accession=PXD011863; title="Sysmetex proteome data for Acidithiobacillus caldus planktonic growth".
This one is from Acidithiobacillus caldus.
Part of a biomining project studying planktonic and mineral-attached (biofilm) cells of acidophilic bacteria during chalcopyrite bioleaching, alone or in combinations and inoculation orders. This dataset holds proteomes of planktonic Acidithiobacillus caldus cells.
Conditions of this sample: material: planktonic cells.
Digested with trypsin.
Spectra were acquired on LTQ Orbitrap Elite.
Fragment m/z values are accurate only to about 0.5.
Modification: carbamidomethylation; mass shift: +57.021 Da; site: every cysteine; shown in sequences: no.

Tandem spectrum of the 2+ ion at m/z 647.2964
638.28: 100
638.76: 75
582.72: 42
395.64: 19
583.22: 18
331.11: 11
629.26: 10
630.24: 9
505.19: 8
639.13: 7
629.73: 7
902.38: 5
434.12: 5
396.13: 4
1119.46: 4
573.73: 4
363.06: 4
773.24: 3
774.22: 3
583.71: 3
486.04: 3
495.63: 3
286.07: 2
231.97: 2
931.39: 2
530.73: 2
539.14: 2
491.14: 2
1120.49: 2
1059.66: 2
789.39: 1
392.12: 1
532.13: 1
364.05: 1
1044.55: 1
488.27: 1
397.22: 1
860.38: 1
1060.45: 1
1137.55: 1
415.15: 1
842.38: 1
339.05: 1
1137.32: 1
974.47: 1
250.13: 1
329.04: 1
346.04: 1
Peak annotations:
231.97: y2
363.06: y3
434.12: y4
505.19: y5
331.11: y6++
395.64: y7++
495.63: y9++
582.72: y11++
931.39: b9
1119.46: b11
773.24: y7-NH3
902.38: y8-NH3
573.73: y11-H2O++
286.07: b3-H2O
486.04: b5-H2O
638.28: precursor-H2O++
364.05: y3 M+1
1120.49: b11 M+1
Candidates:
  ESSAEERAAMGR - very high
Molecular formula: C49H84N18O21S
Bonds covered: 9 of 11
Protein match: HIT family hydrolase (BAE27_12845, A0A1E7YS46)
Position in protein: 112-123
Protein's organism: Acidithiobacillus caldus
Order taken from the database: A4-E5